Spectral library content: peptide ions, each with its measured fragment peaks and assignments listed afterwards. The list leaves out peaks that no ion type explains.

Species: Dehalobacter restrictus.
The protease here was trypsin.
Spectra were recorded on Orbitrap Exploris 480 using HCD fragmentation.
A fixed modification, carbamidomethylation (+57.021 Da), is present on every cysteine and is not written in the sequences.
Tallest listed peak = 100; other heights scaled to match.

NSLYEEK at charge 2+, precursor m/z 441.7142
129.1022; 53 (y1-18)
130.0862; 34 (y1-17)
136.0757; 37 (Imm-Y)
147.1127; 51 (y1)
174.0873; 35 (a2)
184.0717; 9 (b2-18)
202.0822; 20 (b2)
258.1453; 35 (y2-18)
265.1184; 8 (YE-28 internal)
276.1557; 43 (y2)
293.1138; 18 (YE internal)
297.1563; 7 (b3-18)
315.1668; 8 (b3)
387.1874; 38 (y3-18)
405.1980; 24 (y3)
422.1555; 9 (YEE internal)
568.2610; 100 (y4)
681.3448; 29 (y5)
Confidence in the match: confident

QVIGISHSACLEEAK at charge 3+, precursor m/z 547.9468
110.0713; 73 (Imm-H)
129.1023; 64 (y1-18)
130.0863; 34 (y1-17)
133.0431; 10 (Imm-C(cam))
143.1178; 24 (IG-28 internal)
147.1128; 60 (y1)
171.1128; 19 (IG internal)
197.1033; 14 (SH-28 internal)
200.1396; 100 (a2)
210.1240; 36 (b2-18)
211.1081; 11 (b2-17)
218.1503; 74 (y2)
225.0986; 38 (SH internal)
228.1346; 24 (b2)
258.1456; 8 (GIS internal)
323.2076; 11 (b3-18)
324.1915; 15 (b3-17)
329.1819; 19 (y3-18)
347.1935; 18 (y3)
359.2057; 10 (b7-18^2+)
380.2298; 16 (b4-18)
381.2139; 11 (b4-17)
395.2036; 8 (GISH internal)
402.7228; 9 (b8-18^2+)
476.2348; 19 (y4)
493.3143; 16 (b5-18)
513.7364; 18 (y9-18^2+)
518.2559; 26 (b10-18^2+)
522.7429; 44 (y9^2+)
541.9437; 25 (precursor-18^3+)
557.2526; 25 (y10-18^2+)
566.2584; 54 (y10^2+)
580.3477; 18 (b6-18)
589.3186; 13 (y5)
622.8002; 13 (y11^2+)
639.3196; 11 (b12-18^2+)
642.3057; 17 (y12-18^2+)
642.8071; 18 (y12-18^2+ 13C)
651.3111; 92 (y12^2+)
698.8477; 12 (y13-18^2+)
707.8528; 35 (y13^2+)
749.3504; 28 (y6)
820.3870; 43 (y7)
907.4185; 100 (y8)
1044.4777; 22 (y9)
1131.5133; 24 (y10)
Confidence in the match: confident

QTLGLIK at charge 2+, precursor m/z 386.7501
129.1022; 64 (y1-18)
130.0862; 56 (y1-17)
143.1178; 11 (LG-28 internal)
147.1127; 100 (y1)
171.1127; 11 (LG internal)
187.1442; 7 (TL-28 internal)
202.1187; 4 (a2)
212.1032; 14 (b2-18)
213.0871; 8 (b2-17)
215.1387; 4 (TL internal)
242.1866; 7 (y2-18)
260.1973; 48 (y2)
272.1976; 5 (y5^2+)
284.1972; 18 (LGL internal)
326.1708; 12 (b3-17)
373.2809; 8 (y3)
377.7447; 48 (precursor-18^2+)
382.2085; 30 (b4-18)
383.1902; 22 (b4-17)
430.3022; 86 (y4)
495.2924; 60 (b5-18)
543.3862; 39 (y5)
608.3750; 9 (b6-18)
644.4339; 11 (y6)
Confidence in the match: confident

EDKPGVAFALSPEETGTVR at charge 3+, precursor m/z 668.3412
120.0807; 28 (Imm-F)
129.1022; 15 (GV-28 internal)
155.0813; 3 (PG internal)
157.0971; 4 (GV internal)
157.1335; 3 (AL-28 internal)
175.1190; 8 (y1)
185.0920; 4 (SP internal)
185.1284; 2 (AL internal)
191.1181; 4 (AF-28 internal)
201.1233; 5 (LS internal)
219.1131; 5 (AF internal)
227.1029; 11 (b4-17^2+)
254.1503; 6 (PGV internal)
272.1607; 3 (ALS internal)
274.1880; 2 (y2)
290.1501; 3 (AFA internal)
314.1347; 2 (SPE internal)
325.1871; 6 (PGVA internal)
356.1447; 6 (b3-17)
375.2351; 2 (y3)
413.7082; 2 (b8-18^2+)
422.7136; 4 (b8^2+)
432.2565; 9 (y4)
435.7190; 6 (y8-18^2+)
444.7248; 49 (y8^2+)
449.2271; 2 (b9-18^2+)
458.2320; 4 (b9^2+)
472.2560; 6 (PGVAF internal)
479.2341; 2 (y9-18^2+)
488.2408; 9 (y9^2+)
515.2964; 3 (y5-18)
533.3043; 20 (y5)
543.2922; 7 (PGVAFA internal)
608.3045; 4 (b6-18)
626.3131; 4 (b6)
644.3397; 3 (y6-18)
662.3472; 30 (y6)
679.3405; 10 (b7-18)
697.3510; 9 (b7)
773.3773; 6 (y7-18)
791.3889; 28 (y7)
826.4078; 10 (b8-18)
844.4191; 10 (b8)
870.4340; 3 (y8-18)
871.4150; 2 (y8-17)
888.4414; 100 (y8)
897.4470; 13 (b9-18)
915.4568; 22 (b9)
957.4634; 3 (y9-18)
975.4736; 39 (y9)
1010.5342; 3 (b10-18)
1028.5405; 4 (b10)
1088.5581; 10 (y10)
1097.5591; 3 (b11-18)
1115.5757; 3 (b11)
1159.5969; 4 (y11)
Confidence in the match: confident